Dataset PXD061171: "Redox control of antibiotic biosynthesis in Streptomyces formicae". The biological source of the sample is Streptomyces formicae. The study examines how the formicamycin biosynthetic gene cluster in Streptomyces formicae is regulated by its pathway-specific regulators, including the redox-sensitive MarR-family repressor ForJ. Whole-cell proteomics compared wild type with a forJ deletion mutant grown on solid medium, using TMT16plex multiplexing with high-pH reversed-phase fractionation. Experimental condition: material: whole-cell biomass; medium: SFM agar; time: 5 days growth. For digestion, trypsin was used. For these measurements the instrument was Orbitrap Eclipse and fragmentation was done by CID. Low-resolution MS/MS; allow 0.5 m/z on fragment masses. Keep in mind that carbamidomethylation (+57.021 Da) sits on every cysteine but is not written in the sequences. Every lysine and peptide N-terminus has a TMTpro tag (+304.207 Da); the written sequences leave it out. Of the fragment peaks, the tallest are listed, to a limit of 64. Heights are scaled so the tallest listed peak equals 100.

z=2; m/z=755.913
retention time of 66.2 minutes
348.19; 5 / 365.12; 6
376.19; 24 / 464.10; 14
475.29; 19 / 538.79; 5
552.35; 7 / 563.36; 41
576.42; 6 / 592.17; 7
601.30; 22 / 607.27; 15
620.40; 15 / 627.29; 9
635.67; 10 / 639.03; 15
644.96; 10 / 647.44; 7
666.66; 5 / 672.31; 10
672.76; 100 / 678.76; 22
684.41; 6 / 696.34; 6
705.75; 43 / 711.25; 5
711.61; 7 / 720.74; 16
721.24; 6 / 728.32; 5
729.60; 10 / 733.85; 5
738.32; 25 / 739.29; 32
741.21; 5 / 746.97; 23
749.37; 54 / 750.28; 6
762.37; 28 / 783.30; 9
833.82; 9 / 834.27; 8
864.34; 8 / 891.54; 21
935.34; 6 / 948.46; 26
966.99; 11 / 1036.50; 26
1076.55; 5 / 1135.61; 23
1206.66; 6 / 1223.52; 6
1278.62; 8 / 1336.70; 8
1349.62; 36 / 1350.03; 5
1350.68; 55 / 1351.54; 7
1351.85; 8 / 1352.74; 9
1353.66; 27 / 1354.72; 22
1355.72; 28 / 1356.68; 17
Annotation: y5 563.36 | y7 749.37 | y8 864.34 | y9 935.34 | y10 1036.50 | y11 1135.61 | b1 376.19 | b2 475.29 | b3 576.42 | b4 647.44 | b5 762.37 | b7 948.46 | b9 1076.55 | b10 1223.52 | b11 1336.70 | a1 348.19 | precursor-H2O^2+ 746.97 | y7 isotope 750.28
Proposed peptide: AVTADGEAGFLR (confidence 99%)
Chemical formula: C60[13C]7H108N16[15N]2O21 | Theoretical neutral mass: 1509.8112 Da | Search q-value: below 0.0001 | Source protein: Peptide synthetase (KY5_0660c, A0A291Q2E6) | Protein positions: 422-433 | Organism: Streptomyces formicae | Observed mass: 1509.811 Da | Stretches of unproven order: G6-E7, A8-G9